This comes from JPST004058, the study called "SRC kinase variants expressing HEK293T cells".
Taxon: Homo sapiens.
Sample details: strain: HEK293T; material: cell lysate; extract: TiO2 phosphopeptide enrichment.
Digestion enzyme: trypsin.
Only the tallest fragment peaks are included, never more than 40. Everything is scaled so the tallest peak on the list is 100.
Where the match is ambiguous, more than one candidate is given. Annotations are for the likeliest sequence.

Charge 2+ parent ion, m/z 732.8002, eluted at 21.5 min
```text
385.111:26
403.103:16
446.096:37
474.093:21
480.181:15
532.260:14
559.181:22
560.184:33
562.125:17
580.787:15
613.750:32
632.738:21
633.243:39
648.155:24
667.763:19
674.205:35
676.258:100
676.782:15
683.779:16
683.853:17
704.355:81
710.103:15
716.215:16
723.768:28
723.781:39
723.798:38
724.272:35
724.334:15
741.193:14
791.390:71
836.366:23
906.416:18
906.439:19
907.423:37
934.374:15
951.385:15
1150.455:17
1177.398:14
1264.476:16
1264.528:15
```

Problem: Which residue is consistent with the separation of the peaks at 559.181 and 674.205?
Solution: The gap is 115.024, which matches aspartate (D), residue mass 115.027.

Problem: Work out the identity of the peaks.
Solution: 704.355 is y6 | 791.390 is y7 +S | 906.416 is y8 +D | 1264.476 is y10 +DY(+79.97) | 632.738 is y10^2 | 676.258 is y11^2 +S | 559.181 is b4 | 674.205 is b5 +D | 1177.398 is b10 | 723.798 is precursor-H2O^2 | 446.096 is int(SDY(+79.97)) | 474.093 is int(DY(+79.97)D)

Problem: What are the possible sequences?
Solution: LSDY(+79.97)DSSEEAIR 99%

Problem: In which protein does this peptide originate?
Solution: Superkiller complex protein 3 (SKIC3, Q6PGP7), residues 363 to 374.

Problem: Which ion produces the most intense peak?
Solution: The ion y11^2 accounts for m/z 676.258: the last 11 residues (SDYDSSEEAIR), charge 2+.

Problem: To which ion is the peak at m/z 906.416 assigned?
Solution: m/z 906.416 corresponds to y8, i.e. the last 8 residues (DSSEEAIR), charge 1+.